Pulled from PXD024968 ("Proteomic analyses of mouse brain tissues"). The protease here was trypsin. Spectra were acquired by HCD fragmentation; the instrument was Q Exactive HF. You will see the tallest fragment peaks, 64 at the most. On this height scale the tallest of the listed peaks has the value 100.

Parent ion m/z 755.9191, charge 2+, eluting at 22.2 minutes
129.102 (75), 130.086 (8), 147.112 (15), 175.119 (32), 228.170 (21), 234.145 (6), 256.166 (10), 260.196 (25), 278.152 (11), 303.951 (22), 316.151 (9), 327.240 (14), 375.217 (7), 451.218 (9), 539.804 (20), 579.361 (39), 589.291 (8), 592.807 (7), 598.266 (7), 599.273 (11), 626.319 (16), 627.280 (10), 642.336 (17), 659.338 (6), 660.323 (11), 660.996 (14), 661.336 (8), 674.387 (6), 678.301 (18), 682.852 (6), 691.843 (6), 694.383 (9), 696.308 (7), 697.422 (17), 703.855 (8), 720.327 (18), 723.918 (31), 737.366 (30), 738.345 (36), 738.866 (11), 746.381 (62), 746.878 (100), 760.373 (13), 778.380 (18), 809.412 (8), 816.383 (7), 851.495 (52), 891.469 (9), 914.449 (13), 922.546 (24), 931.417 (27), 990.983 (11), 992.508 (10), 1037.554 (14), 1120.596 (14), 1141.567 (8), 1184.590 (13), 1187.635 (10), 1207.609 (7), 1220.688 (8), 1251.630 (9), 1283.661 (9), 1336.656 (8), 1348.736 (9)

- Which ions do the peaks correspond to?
  y1 at 147.11; y2 at 260.20; y3 at 375.22; y6 at 697.42; y8 at 851.50; y9 at 922.55; y10 at 1037.55; y11 at 1184.59; y11(2+) at 592.81; y12 at 1283.66; y12(2+) at 642.34; b2 at 228.17; b3 at 327.24; b5 at 589.29; b12 at 1251.63; b12(2+) at 626.32; b13(2+) at 682.85; y1-H2O at 129.10; y1-NH3 at 130.09; y11-CH4SO at 1120.60; b12-CH4SO at 1187.64; precursor-CH4SO(2+) at 723.92

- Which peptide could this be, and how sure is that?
  VKVM(+15.99)DAPGPPKDLK
Conf.: 99%